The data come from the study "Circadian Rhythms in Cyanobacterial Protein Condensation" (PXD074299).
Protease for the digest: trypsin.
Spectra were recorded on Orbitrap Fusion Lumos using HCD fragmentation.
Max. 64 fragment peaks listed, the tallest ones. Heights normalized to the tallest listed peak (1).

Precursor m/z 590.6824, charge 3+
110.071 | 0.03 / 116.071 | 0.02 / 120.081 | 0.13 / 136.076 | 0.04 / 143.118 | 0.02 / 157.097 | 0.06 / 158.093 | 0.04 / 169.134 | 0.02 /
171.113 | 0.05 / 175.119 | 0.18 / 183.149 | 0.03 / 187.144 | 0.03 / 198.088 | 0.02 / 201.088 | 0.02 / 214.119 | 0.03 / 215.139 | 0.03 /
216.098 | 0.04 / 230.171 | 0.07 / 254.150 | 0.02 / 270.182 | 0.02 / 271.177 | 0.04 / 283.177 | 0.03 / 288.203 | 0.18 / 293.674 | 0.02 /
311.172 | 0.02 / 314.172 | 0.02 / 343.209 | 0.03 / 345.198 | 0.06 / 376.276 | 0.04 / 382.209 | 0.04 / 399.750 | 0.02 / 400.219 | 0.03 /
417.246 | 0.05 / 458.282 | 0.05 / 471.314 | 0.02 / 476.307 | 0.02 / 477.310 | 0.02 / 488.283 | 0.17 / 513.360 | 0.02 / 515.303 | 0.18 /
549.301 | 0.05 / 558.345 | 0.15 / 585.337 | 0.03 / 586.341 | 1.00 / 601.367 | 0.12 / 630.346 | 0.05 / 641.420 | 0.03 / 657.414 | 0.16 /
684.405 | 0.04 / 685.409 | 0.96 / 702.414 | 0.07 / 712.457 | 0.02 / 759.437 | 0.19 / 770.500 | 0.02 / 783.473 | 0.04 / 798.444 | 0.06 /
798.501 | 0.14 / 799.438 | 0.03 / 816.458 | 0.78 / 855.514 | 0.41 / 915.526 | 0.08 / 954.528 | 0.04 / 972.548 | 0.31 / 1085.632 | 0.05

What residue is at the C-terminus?
Residue: arginine (R).

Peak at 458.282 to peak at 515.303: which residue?
Observed difference: 57.021. Matching residue: glycine (G). Residue mass: 57.021.

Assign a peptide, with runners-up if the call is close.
{"(tmt)-DLGAVLGVGGTLAELR": "99%"}

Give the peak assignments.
[(175.119, "y1"), (288.203, "y2"), (417.246, "y3"), (488.283, "y4"), (601.367, "y5"), (702.414, "y6"), (759.437, "y7"), (816.458, "y8"), (915.526, "y9"), (972.548, "y10"), (1085.632, "y11"), (345.198, "b1"), (458.282, "b2"), (515.303, "b3"), (586.341, "b4"), (685.409, "b5"), (798.501, "b6"), (855.514, "b7"), (158.093, "y1-NH3"), (271.177, "y2-NH3"), (400.219, "y3-NH3"), (684.405, "y6-H2O"), (798.444, "y8-H2O"), (799.438, "y8-NH3"), (558.345, "a4"), (657.414, "a5"), (770.500, "a6"), (143.118, "int(LG-CO)"), (157.097, "int(GV)"), (171.113, "int(LG)"), (187.144, "int(TL-CO)"), (198.088, "int(GGT-H2O)"), (201.088, "int(AE)"), (214.119, "int(GVG)"), (215.139, "int(TL)"), (216.098, "int(GGT)"), (270.182, "int(VLG)"), (314.172, "int(LAE)"), (230.171, "whole tag")]

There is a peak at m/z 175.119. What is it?
Peak at m/z 175.119, assigned y1: the last residue (R), charge 1+.

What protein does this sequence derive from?
tRNA pseudouridine synthase B (truB, Q8KIY0), residues 182 to 197.